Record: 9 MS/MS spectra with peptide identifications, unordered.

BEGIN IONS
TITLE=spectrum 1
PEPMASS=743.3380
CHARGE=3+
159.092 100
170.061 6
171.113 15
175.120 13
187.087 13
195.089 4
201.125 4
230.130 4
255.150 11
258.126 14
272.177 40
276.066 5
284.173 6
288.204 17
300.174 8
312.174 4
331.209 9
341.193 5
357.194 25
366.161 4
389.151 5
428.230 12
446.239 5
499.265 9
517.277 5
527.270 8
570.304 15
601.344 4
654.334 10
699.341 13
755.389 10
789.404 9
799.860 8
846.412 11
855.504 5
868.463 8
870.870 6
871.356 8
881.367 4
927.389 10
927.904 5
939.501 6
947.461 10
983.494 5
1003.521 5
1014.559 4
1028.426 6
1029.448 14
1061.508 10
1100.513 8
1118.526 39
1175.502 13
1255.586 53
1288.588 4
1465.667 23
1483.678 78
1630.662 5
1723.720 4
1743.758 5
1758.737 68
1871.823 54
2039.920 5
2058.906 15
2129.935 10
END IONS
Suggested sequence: VAWIC[Carbamidomethyl]DPMHGNTFEAASGHK
Match probability: 99%
Monoisotopic mass: 2226.9939 Da | From protein: Phospho-2-dehydro-3-deoxyheptonate aldolase (aroH2, A0ABY3Z8L0) | Protein's organism: Streptomyces rimosus
Peak identities: Imm-W at 159.092; y14 at 1483.678; y16 at 1758.737; y17 at 1871.823; y12 at 1255.586; int. WI-CO at 272.177; y11 at 1118.526; b3 at 357.194; y14-H2O at 1465.667; b2 at 171.113; y6 at 570.304; int. AW at 258.126; y18(2+) at 1029.448; y7 at 699.341; y4 at 428.230; y8 at 846.412; y10 at 1061.508; y9 at 947.461; y5 at 499.265; y16-NH3(2+) at 871.356; y15(2+) at 799.860; int. WI at 300.174; y11-H2O at 1100.513; y16-H2O(2+) at 870.870; y2 at 284.173; y3 at 341.193; int. C[Carbamidomethyl]D at 276.066; int. IC[Carbamidomethyl]D at 389.151; y17-NH3(2+) at 927.904; int. PMH at 366.161; int. HG at 195.089; int. AW-CO at 230.130

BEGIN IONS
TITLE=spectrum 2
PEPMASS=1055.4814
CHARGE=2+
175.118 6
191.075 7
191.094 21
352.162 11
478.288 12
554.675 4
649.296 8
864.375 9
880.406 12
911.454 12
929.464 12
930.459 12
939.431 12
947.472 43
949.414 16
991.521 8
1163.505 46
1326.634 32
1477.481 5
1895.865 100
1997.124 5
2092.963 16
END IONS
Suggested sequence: VDHPAESQPSDPAADDRFR
Match probability: 90%
Monoisotopic mass: 2108.9512 Da | From protein: Pyridoxine/pyridoxamine 5'-phosphate oxidase (pdxH2, A0ABY3Z3U2) | Protein's organism: Streptomyces rimosus
Peak identities: y17 at 1895.865; b11 at 1163.505; y8 at 947.472; y8-H2O iso1 at 930.459; y8-H2O at 929.464; y3 at 478.288; y17-H2O(2+) at 939.431; b3 at 352.162; b8 at 864.375; b6 at 649.296; y1 at 175.118

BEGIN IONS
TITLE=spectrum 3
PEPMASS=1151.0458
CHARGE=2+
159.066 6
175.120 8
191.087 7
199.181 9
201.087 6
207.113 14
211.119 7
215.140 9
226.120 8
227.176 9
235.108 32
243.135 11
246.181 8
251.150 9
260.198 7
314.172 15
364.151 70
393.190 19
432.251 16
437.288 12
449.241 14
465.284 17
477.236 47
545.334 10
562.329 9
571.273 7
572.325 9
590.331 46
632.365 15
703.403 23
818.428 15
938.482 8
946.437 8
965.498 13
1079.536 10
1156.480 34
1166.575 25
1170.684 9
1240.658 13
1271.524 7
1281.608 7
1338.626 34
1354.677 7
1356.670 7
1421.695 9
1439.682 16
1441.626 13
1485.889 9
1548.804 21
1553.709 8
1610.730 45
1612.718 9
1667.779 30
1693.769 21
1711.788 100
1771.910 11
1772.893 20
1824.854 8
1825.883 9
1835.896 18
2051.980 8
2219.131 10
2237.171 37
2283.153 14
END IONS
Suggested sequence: YAELITGNTGDSNFDASLGEVK
Match probability: 99%
Monoisotopic mass: 2300.0808 Da | From protein: DUF262 domain-containing protein (SRIMR7_12685, A0ABY3YZ59) | Protein's organism: Streptomyces rimosus
Peak identities: y17 at 1711.788; b3 at 364.151; b4 at 477.236; y16 at 1610.730; y13 at 1338.626; b2 at 235.108; y11 at 1166.575; y7 at 703.403; y17-H2O at 1693.769; y14 at 1439.682; y4 at 432.251; y8 at 818.428; y6 at 632.365; int. AEL at 314.172; a4 at 449.241; a2 at 207.113; y9 at 965.498; int. EL at 243.135; y10 at 1079.536; y5 at 545.334; int. LI-CO at 199.181; int. IT at 215.140; int. LI at 227.176; y2 at 246.181; y18 at 1824.854; y15 at 1553.709; y12 at 1281.608; int. AE at 201.087

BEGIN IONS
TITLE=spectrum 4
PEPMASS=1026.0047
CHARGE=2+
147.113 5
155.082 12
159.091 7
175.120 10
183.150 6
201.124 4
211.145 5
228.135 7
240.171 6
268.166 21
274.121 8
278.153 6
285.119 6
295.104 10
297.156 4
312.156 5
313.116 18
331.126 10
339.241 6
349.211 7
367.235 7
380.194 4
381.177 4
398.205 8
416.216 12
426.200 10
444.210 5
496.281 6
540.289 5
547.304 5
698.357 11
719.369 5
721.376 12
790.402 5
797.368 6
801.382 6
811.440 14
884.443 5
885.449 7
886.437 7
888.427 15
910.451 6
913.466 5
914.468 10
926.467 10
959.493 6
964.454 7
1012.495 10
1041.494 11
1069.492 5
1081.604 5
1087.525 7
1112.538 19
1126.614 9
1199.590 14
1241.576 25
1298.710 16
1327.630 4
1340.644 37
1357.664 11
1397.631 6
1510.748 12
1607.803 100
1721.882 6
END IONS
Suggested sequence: EGGSLPGIVEADDLGTYVMK
Match probability: 99%
Monoisotopic mass: 2049.9929 Da | From protein: HipA-like kinase domain-containing protein (SRIMR7_36095, A0ABY3ZDM8) | Protein's organism: Streptomyces rimosus
Peak identities: y15 at 1607.803; y12 at 1340.644; y11 at 1241.576; int. LPG at 268.166; y10 at 1112.538; b4-H2O at 313.116; y7 at 811.440; y14 at 1510.748; a5 at 416.216; int. PG at 155.082; y6 at 698.357; y9 at 1041.494; y8 at 926.467; b5-H2O at 426.200; b4 at 331.126; int. PGIV at 367.235; int. LP-CO at 183.150; int. PGIVE at 496.281; y2 at 278.153; y1 at 147.113; b5 at 444.210; y4 at 540.289; int. LP at 211.145; int. SL at 201.124

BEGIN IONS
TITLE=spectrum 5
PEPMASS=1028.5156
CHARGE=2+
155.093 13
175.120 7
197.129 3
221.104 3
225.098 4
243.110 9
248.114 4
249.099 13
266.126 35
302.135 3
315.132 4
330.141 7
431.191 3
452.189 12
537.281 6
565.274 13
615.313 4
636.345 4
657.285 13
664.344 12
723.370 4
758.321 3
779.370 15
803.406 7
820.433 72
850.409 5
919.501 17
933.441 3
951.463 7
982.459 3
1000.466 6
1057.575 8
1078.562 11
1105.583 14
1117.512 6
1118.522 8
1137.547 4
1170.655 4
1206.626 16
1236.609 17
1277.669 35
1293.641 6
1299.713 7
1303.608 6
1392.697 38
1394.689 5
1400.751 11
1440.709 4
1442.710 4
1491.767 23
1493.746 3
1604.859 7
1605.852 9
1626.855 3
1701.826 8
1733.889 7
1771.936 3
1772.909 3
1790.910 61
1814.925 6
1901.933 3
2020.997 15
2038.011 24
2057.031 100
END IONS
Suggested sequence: HQGELVDATWVPFTAQTR
Match probability: 99%
Monoisotopic mass: 2055.0174 Da | From protein: Potassium-transporting ATPase ATP-binding subunit (kdpB1, A0ABY3YXL4) | Protein's organism: Streptomyces rimosus
Peak identities: y7 at 820.433; y16 at 1790.910; y12 at 1392.697; b2 at 266.126; y11 at 1277.669; y13 at 1491.767; b11 at 1236.609; y8 at 919.501; y10 at 1206.626; b7 at 779.370; y9 at 1105.583; b5 at 565.274; b2-NH3 at 249.099; b4 at 452.189; b6 at 664.344; y14 iso1 at 1605.852; b9 at 951.463; y15 at 1733.889; y14 at 1604.859; y7-NH3 at 803.406; y1 at 175.120; a5 at 537.281; b8 at 850.409; b2-H2O at 248.114; b10 at 1137.547; a6 at 636.345; int. QGE at 315.132; b9-H2O at 933.441; int. VP at 197.129; y16-H2O at 1772.909; y17-NH3 at 1901.933

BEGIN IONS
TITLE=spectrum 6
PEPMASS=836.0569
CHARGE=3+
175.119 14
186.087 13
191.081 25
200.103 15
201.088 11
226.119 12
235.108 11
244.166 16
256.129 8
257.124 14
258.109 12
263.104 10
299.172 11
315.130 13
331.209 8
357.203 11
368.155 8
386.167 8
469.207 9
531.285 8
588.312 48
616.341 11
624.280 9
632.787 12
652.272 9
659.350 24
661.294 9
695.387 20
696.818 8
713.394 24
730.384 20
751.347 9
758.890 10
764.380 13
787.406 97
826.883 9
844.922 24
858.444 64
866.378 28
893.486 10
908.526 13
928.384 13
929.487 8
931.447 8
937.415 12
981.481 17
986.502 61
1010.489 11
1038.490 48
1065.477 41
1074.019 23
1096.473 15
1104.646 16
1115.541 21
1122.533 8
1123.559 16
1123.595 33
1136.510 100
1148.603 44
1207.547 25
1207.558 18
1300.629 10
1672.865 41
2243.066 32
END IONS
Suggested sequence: FDPAGGTGDGDRPDPASPTPAGTPRP
Match probability: 90%
Monoisotopic mass: 2505.1520 Da | From protein: Transcriptional regulatory protein WalR (walR, A0ABY3ZBX2) | Protein's organism: Streptomyces rimosus
Peak identities: y22(2+) at 1038.490; y12 at 1148.603; y23-NH3(2+) at 1065.477; y17(2+) at 844.922; y23(2+) at 1074.019; y7 at 695.387; y20(2+) at 981.481; a2 at 235.108; y15(2+) at 758.890; y9 at 893.486; b2 at 263.104; y24(2+) at 1122.533

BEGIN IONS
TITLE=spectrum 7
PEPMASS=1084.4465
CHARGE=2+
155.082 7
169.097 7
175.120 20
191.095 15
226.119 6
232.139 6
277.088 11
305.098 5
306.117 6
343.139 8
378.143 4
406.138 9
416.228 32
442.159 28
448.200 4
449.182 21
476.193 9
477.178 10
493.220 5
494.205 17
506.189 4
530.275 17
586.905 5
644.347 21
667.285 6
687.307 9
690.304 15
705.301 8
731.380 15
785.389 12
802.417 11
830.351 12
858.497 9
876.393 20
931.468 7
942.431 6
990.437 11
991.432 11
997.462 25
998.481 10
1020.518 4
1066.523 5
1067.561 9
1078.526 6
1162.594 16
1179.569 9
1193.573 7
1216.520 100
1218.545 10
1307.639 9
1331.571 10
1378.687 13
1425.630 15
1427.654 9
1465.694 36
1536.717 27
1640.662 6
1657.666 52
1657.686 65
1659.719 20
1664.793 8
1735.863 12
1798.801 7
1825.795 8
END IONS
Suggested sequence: NGNGPAPGGDDPENWC[Carbamidomethyl]NPSGR
Match probability: 99%
Monoisotopic mass: 2166.8773 Da | From protein: Glucanase (cenA1, A0ABY3Z663) | Protein's organism: Streptomyces rimosus
Peak identities: y10 at 1216.520; y15 at 1657.666; y4 at 416.228; int. PGGDD at 442.159; y1 at 175.120; y7 at 876.393; y5 at 530.275; b6-NH3 at 494.205; y6 at 690.304; y8 iso1 at 991.432; y8 at 990.437; y11 at 1331.571; b9-NH3 at 705.301; y17 at 1825.795; b4 at 343.139; y15-NH3 at 1640.662; int. GPA at 226.119; y2 at 232.139; b6-H2O at 493.220

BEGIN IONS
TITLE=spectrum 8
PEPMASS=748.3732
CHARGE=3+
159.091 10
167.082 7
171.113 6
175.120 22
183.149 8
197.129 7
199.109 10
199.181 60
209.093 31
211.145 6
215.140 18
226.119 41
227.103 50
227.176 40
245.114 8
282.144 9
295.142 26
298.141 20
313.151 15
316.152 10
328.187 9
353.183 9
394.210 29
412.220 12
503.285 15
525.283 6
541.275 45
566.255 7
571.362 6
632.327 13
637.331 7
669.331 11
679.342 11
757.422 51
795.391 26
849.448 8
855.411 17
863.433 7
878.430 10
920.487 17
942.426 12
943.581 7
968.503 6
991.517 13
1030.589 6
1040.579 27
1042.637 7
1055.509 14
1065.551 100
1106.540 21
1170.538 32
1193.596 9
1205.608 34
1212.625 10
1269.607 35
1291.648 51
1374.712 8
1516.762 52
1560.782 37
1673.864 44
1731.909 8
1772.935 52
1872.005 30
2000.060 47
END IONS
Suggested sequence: [Acetyl]-TTAPQSVPQPEPLWQPGPDR
Match probability: 99%
Monoisotopic mass: 2242.1018 Da | From protein: Acetyl-coenzyme A synthetase (acsA4, A0ABY3ZBS0) | Protein's organism: Streptomyces rimosus
Peak identities: y9 at 1065.551; y13 at 1516.762; y11 at 1291.648; b2-H2O at 227.103; y5 at 541.275; int. PQS-H2O at 295.142; y1 at 175.120; b3-H2O at 298.141; y7 at 855.411; int. PQS at 313.151; int. PQSV at 412.220; y6 at 669.331; b3 at 316.152; Imm-W at 159.091; b2 at 245.114; int. PQSVPQ at 637.331; int. PLWQ at 525.283; y8 at 968.503

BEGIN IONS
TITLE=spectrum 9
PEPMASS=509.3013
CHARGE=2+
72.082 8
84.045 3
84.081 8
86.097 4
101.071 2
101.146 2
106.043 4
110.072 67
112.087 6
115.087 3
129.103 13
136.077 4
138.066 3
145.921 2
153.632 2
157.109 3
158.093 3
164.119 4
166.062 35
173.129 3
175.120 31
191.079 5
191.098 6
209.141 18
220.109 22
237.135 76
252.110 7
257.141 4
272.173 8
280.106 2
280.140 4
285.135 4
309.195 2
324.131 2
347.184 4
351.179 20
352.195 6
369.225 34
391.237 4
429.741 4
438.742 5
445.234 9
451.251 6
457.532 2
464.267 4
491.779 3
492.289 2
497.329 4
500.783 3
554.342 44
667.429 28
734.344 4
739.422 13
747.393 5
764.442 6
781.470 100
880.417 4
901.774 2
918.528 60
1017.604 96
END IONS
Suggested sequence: VHNLGKPPR
Match probability: 99%
Monoisotopic mass: 1016.5879 Da | From protein: Aminomethyltransferase (gcvT2, A0ABY3Z0Z4) | Protein's organism: Streptomyces rimosus
Peak identities: y7 at 781.470; parent at 1017.604; b2 at 237.135; Imm-H at 110.072; y8 at 918.528; y5 at 554.342; y3 at 369.225; y1 at 175.120; y6 at 667.429; b3 at 351.179; a2 at 209.141; y2 at 272.173; Imm-V at 72.082; Imm-K-NH3 at 84.081; int. HN at 252.110; y3-NH3 at 352.195; y8-NH3(2+) at 451.251; Imm-R-NH3 at 112.087; y7-NH3 at 764.442; y7(2+) at 391.237; Imm-L/I at 86.097; b4 at 464.267; y1-H2O at 157.109; y1-NH3 at 158.093

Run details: The specimen is from Streptomyces rimosus subsp. rimosus. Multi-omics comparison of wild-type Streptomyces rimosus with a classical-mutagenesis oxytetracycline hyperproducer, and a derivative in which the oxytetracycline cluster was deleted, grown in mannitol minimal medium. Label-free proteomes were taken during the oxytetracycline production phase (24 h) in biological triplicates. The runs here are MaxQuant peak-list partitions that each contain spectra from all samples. Digested with trypsin. Instrument = Q Exactive HF. Fragment m/z values are singly charged equivalents where a charge could be assigned, and as recorded otherwise.